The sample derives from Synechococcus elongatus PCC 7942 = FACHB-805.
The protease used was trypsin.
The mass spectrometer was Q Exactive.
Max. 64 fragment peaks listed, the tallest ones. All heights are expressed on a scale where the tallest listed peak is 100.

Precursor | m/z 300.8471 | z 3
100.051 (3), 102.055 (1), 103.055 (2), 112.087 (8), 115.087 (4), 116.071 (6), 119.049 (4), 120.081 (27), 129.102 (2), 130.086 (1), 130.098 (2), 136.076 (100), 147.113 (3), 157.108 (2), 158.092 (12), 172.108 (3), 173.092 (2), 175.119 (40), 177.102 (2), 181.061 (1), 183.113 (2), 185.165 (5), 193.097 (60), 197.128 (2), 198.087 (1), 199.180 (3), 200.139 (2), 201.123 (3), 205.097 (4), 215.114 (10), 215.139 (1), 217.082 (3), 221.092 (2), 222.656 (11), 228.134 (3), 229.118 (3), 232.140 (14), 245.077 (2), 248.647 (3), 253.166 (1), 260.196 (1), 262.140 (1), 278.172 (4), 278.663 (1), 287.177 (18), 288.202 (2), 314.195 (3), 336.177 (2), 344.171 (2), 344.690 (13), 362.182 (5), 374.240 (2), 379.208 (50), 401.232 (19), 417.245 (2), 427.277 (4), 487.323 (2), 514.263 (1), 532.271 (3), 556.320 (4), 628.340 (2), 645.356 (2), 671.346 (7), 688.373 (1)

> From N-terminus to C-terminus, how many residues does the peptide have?
7 residues.

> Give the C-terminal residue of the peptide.
Residue: arginine (R).

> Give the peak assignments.
y1 +R 175.119, y3^2 +LR 222.656, y4^2 +E 287.177, y5 +D 688.373, y5^2 344.690, y6^2 +L 401.232, y1-H2O 157.108, y1-NH3 158.092, y2-NH3 314.195, y3-NH3 427.277, y4-NH3 556.320, y4-H2O^2 278.172, y4-NH3^2 278.663, y5-NH3 671.346, y5-NH3^2 336.177, a2 185.165, internal DELR 514.263, Imm-E 102.055, Imm-R-NH3 112.087

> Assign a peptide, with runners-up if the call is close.
1. VLDELRR | almost certain

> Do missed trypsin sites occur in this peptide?
Total missed: 1 (after R6).

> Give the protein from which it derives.
ATP synthase subunit b (atpF, Q31RF3), residues 131 to 137.

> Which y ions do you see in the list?
y1, y3, y4, y5 and y6.